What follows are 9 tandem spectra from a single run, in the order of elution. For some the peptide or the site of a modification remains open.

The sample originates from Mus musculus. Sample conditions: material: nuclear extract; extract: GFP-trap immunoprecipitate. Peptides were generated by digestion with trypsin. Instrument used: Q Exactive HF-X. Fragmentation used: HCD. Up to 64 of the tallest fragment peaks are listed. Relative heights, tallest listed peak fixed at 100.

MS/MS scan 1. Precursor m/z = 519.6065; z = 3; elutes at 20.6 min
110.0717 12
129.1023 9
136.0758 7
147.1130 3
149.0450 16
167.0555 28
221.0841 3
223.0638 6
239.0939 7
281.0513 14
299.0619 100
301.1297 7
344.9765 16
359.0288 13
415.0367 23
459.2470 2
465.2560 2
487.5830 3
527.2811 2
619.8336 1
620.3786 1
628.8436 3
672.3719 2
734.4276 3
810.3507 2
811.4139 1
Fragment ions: 620.3786 y5, 734.4276 y6 +N, 628.8436 y11 2+, 301.1297 b2 +YH, 619.8336 y11-H2O 2+, 110.0717 imm(H), 136.0758 imm(Y)
Ranking:
#1 YHTINGHNAEVR(+10)K(+8) | more likely than not
Measured neutral mass: 1555.798 Da

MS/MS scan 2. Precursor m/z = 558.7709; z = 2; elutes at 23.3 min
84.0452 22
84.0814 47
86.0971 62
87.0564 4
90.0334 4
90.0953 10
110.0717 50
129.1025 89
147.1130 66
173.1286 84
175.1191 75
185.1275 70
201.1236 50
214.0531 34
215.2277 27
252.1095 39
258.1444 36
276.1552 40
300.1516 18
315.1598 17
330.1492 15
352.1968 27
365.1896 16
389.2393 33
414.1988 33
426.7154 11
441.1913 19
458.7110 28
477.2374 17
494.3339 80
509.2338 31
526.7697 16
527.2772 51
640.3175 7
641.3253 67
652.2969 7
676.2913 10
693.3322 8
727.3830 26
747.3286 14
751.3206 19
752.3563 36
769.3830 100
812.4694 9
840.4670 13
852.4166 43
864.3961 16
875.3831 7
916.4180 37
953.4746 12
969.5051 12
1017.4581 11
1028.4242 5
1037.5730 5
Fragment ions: 185.1275 y1 +R(+10), 300.1516 y2 +D, 414.1988 y3 +N, 527.2772 y4 +L, 641.3253 y5 +N, 769.3830 y6 +Q, 916.4180 y7 +M(ox), 458.7110 y7 2+, 1017.4581 y8 +T, 509.2338 y8 2+, 201.1236 b2 +VT, 752.3563 y6-NH3, 852.4166 y7-CH4SO, 426.7154 y7-CH4SO 2+, 477.2374 y8-CH4SO 2+, 330.1492 b3-H2O, 173.1286 a2, 526.7697 precursor-CH4SO 2+, 84.0452 imm(Q-NH3), 86.0971 imm(L/I), 87.0564 imm(N)
Ranking:
#1 VTM(ox)QNLNDR(+10) | almost certain
Calculated mass: 1115.5269 Da; Intensity explained: 48%; Measured neutral mass: 1115.527 Da; Order not shown by the fragments: none

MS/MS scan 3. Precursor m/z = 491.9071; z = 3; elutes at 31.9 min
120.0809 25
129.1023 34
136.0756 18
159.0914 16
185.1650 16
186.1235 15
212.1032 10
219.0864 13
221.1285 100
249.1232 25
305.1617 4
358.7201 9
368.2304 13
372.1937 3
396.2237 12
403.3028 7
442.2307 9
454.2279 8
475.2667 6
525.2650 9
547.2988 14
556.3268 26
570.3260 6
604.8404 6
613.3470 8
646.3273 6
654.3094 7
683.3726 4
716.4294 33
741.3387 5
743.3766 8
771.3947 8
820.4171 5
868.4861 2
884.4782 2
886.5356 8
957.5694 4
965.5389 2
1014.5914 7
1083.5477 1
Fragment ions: 547.2988 y4, 820.4171 y6 +SW, 454.2279 b4, 525.2650 b5 +A, 654.3094 b6 +E, 741.3387 b7 +S, 136.0756 imm(Y), 159.0914 imm(W)
Ranking:
#1 SR(+10)AEAESWYQTK(+8) | more likely than not
Measured neutral mass: 1472.699 Da

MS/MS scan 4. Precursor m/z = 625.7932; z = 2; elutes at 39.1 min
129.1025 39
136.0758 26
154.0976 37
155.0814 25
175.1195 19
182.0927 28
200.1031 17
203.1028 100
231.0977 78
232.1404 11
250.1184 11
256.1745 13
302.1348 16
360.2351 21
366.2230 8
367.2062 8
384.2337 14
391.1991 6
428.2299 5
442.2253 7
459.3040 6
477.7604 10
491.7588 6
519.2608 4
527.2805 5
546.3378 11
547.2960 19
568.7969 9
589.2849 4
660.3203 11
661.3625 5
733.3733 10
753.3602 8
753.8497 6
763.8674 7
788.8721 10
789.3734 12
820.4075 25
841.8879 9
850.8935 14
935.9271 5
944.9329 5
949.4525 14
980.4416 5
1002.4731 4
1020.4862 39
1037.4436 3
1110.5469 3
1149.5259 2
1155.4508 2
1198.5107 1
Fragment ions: 256.1745 y2 +TK(+8), 384.2337 y3 +Q, 547.2960 y4 +Y, 733.3733 y5 +W, 820.4075 y6 +S, 949.4525 y7 +E, 1020.4862 y8 +A, 1149.5259 y9 +E, 231.0977 b2 +TE, 302.1348 b3 +A, 366.2230 y3-H2O, 367.2062 y3-NH3, 1002.4731 y8-H2O, 203.1028 a2, 136.0758 imm(Y)
Ranking:
#1 TEAESWYQTK(+8) | almost certain
Calculated mass: 1249.5706 Da; Intensity explained: 50%; Measured neutral mass: 1249.572 Da; Order not shown by the fragments: T9-K10

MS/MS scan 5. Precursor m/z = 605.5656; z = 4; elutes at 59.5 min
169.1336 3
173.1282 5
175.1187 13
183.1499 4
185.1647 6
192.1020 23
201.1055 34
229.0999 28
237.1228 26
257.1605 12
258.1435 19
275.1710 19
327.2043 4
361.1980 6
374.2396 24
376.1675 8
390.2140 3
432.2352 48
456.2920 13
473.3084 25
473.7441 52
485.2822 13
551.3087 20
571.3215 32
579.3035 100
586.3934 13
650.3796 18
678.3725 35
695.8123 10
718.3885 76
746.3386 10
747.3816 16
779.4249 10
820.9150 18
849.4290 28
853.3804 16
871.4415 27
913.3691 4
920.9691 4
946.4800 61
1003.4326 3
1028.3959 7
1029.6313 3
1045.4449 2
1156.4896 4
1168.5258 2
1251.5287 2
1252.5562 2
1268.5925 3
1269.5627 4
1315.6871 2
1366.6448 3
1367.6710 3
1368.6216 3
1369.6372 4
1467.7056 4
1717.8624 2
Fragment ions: 275.1710 y2 +QK, 374.2396 y3 +V, 473.3084 y4 +V, 586.3934 y5 +I, 1029.6313 y9, 747.3816 y13 2+, 820.9150 y14 2+ +F, 871.4415 y15 2+ +T, 920.9691 y16 2+ +V, 361.1980 b3 +RGF, 432.2352 b4 +A, 579.3035 b5 +F, 678.3725 b6 +V, 779.4249 b7 +T, 390.2140 b7 2+, 695.8123 b12 2+, 746.3386 b13 2+ +T, 853.3804 b15 2+ +VD, 257.1605 y2-H2O, 258.1435 y2-NH3, 551.3087 a5, 650.3796 a6, 327.2043 int VVQ
Ranking:
#1 RGFAFVTFD(-h2o)DHDTVDKIVVQK | less likely
#2 RGFAFVTFDD(-h2o)HDTVDKIVVQK | less likely
#3 RGFAFVTFDDHD(-h2o)TVDKIVVQK | less likely
The fragments leave the site open.
Measured neutral mass: 2418.233 Da

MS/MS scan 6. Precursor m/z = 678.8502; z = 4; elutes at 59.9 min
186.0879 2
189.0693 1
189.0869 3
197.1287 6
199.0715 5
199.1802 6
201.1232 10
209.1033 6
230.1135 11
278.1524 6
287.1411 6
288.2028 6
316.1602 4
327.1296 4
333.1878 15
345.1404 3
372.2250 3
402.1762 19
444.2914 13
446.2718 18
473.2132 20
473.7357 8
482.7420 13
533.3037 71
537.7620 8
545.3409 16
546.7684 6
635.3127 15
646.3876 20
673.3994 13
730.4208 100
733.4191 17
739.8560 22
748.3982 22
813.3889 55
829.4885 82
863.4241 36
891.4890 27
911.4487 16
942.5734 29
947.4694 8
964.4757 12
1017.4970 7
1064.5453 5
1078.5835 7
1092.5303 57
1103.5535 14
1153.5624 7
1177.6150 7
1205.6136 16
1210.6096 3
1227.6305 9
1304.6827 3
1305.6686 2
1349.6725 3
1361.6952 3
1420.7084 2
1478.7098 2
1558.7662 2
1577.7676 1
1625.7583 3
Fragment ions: 333.1878 y3 +ASR, 446.2718 y4 +L, 533.3037 y5 +S, 646.3876 y6 +I, 733.4191 y7 +S, 891.4890 y9 +AS, 402.1762 b3 +TYH, 473.2132 b4 +A, 1478.7098 b13, 739.8560 b13 2+, 1625.7583 b14 +F, 813.3889 b14 2+, 911.4487 b16 2+ +PV, 316.1602 y3-NH3
Ranking:
#1 TYHAPAQQLTHTQ(deam)FPVASSISLASR | about even
#2 TYHAPAQQ(deam)LTHTQFPVASSISLASR | less likely
#3 TYHAPAQ(deam)QLTHTQFPVASSISLASR | less likely
The fragments leave the site open.
Measured neutral mass: 2711.372 Da

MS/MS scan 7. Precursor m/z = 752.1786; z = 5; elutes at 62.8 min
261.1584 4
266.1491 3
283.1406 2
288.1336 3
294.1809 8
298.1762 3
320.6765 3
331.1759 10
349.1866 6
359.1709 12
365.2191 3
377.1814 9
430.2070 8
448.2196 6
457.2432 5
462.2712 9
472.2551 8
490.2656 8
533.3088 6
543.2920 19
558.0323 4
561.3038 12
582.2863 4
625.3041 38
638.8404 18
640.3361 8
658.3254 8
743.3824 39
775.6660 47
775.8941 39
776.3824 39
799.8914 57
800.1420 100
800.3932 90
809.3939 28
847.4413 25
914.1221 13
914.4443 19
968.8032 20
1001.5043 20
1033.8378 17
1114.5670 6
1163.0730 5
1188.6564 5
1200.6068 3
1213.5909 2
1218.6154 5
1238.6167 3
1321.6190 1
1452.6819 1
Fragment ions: 625.3041 y5, 638.8404 y11 2+, 800.3932 y13 2+ +RS(ph), 1163.0730 y19 2+, 1213.5909 y20 2+ +T, 809.3939 y20 3+, 914.1221 y23 3+ +SNI, 1001.5043 y25 3+ +VY, 1033.8378 y26 3+ +P, 377.1814 b4, 490.2656 b5 +I, 561.3038 b6 +A, 1218.6154 b12, 359.1709 b4-H2O, 472.2551 b5-H2O, 543.2920 b6-H2O, 1200.6068 b12-H2O, 349.1866 a4, 462.2712 a5, 533.3088 a6, 266.1491 int APP, 294.1809 int PPV, 365.2191 int APPV, 457.2432 int PPVY
Ranking:
#1 AGTFIAPPVYSNITPYQSHLRS(ph)PVRLADHPSER | more likely than not
#2 AGTFIAPPVYSNITPYQS(ph)HLRSPVRLADHPSER | less likely
The fragments leave the site open.
Measured neutral mass: 3755.857 Da

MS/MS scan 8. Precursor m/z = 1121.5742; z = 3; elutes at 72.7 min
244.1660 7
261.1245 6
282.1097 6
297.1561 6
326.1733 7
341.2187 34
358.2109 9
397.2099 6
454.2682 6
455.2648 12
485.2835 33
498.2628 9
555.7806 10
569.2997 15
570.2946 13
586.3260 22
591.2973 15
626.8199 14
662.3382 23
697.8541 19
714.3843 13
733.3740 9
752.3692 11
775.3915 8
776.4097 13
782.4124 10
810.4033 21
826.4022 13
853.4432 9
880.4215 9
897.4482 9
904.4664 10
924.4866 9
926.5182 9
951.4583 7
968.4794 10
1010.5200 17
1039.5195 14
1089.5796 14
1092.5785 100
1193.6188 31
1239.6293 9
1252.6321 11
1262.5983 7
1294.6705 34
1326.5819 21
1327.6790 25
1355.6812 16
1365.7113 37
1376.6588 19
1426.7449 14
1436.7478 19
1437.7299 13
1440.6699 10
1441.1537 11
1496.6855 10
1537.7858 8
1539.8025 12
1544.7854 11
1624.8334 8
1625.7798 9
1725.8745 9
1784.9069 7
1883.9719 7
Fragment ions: 244.1660 y2 +PK, 341.2187 y3 +P, 455.2648 y4 +N, 782.4124 y7 +AQQ, 853.4432 y8 +A, 924.4866 y9 +A, 498.2628 y10 2+ +A, 1092.5785 y11 +P, 1193.6188 y12 +T, 1294.6705 y13 +T, 1365.7113 y14 +A, 1436.7478 y15 +A, 1537.7858 y16 +T, 1624.8334 y17 +S, 1725.8745 y18 +T, 569.2997 b5, 826.4022 b8 +AN(deam)A, 897.4482 b9 +A, 968.4794 b10 +A, 1039.5195 b11 +A, 1252.6321 b14 +AAA, 880.4215 b9-NH3, 951.4583 b10-NH3
Ranking:
#1 LAQQQAN(deam)AAAAAAAAAATATSTAATTPAAAAQQNPPK | about even
#2 LAQQQ(deam)ANAAAAAAAAAATATSTAATTPAAAAQQNPPK | less likely
#3 LAQ(deam)QQANAAAAAAAAAATATSTAATTPAAAAQQNPPK | less likely
#4 LAQQ(deam)QANAAAAAAAAAATATSTAATTPAAAAQQNPPK | less likely
The fragments leave the site open.
Measured neutral mass: 3361.701 Da

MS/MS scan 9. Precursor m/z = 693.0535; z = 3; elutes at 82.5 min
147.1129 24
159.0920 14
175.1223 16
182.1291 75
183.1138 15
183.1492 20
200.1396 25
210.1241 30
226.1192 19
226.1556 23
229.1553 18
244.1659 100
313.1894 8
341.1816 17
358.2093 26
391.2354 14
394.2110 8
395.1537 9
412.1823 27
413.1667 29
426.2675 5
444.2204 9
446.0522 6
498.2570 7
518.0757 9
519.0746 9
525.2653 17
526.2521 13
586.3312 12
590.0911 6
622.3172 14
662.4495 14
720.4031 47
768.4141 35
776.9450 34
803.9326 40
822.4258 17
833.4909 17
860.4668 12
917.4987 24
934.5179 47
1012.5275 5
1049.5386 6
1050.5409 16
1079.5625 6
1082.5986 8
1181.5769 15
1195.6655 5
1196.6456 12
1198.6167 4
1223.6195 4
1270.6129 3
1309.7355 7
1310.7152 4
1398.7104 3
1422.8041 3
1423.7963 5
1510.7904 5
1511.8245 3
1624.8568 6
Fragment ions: nothing assigned
Ranking: no peptide assigned
Measured neutral mass: 2076.139 Da